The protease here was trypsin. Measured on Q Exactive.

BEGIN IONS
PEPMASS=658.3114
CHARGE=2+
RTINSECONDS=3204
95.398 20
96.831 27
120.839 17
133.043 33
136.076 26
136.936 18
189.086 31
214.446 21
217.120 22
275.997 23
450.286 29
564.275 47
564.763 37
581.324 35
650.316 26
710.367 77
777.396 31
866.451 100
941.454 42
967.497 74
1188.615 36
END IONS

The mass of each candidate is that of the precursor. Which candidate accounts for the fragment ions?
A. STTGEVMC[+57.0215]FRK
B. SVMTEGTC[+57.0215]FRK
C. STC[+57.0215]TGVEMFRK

C. b and y ions that find a matching peak: 3 for A, 1 for B and 7 for C.

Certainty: very high, 99%
Marked peaks:
133.043 immonium C(cam)
189.086 b2
450.286 y3
564.275 y9++
581.324 y4
710.367 y5
866.451 y7
967.497 y8